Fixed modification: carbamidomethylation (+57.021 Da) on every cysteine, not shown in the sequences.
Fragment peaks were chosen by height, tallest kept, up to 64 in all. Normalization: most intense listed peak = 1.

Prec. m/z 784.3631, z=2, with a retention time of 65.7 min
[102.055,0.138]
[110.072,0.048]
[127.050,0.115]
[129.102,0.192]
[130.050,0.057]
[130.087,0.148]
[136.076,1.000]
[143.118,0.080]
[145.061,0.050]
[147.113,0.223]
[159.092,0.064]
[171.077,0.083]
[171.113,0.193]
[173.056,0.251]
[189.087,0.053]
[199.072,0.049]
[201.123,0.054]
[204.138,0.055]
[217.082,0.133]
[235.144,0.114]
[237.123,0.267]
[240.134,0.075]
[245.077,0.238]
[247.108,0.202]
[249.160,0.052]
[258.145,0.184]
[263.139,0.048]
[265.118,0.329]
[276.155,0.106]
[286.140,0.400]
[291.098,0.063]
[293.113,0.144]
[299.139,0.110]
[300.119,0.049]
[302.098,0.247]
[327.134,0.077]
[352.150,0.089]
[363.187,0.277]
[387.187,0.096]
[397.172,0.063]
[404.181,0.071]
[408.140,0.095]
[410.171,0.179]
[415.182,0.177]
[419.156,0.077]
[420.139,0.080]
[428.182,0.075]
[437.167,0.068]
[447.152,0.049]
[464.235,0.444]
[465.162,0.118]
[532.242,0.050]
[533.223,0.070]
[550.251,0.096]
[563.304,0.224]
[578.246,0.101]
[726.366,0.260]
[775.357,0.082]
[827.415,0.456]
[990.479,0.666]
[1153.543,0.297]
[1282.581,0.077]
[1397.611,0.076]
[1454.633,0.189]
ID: IGDEYYTYVTSEK
Certainty: 99%
Modified residues: none; Calculated monoisotopic mass: 1566.7090 Da; Error: +1.7 ppm; Intensity explained: 89%; Backbone bonds with an ion: 12 of 12; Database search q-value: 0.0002; Source protein: T-complex protein 1 subunit gamma (bma-cct-3, A0A0K0IYP4); Observed mass: 1566.712 Da; Residues whose order the peaks leave open: none
Peak labels: 136.08 imm(Y), 990.48 y8, 827.42 y7, 464.24 y4, 286.14 b3, 265.12 int(YT), 1153.54 y9, 363.19 y3, 237.12 int(YT-CO), 726.37 y6, 173.06 int(GD), 302.10 int(GDE), 245.08 int(DE), 563.30 y5, 147.11 y1, 247.11 int(YT-H2O), 171.11 b2, 129.10 y1-H2O, 1454.63 y12, 258.15 a3, 410.17 int(YYT-H2O), 415.18 b4, 130.09 y1-NH3, 293.11 int(EY), 102.06 imm(E), 217.08 int(SE), 465.16 int(GDEY), 235.14 int(YV-CO), 299.14 int(YY-CO), 276.16 y2, 578.25 b5, 550.25 a5, 387.19 a4, 408.14 int(DEY), 171.08 int(TS-H2O), 775.36 precursor-H2O 2+, 143.12 a2, 1282.58 y10, 327.13 int(YY), 1397.61 y11, 428.18 int(YYT), 397.17 b4-H2O, 201.12 int(VT), 189.09 int(TS), 145.06 int(GD-CO), 199.07 int(SE-H2O), 263.14 int(YV)

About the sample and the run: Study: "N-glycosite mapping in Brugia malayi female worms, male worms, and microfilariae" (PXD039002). Sample organism: Brugia malayi. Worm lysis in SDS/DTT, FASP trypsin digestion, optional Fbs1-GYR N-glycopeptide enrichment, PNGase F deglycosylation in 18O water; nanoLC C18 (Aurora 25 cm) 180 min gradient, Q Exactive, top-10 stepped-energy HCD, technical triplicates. Conditions of this sample: material: microfilariae; time: microfilariae; treatment: PNGase F deglycosylation in 18O water; extract: total tryptic peptides (no enrichment). Protein digestion was performed with trypsin. Spectra from Q Exactive, fragmentation method HCD.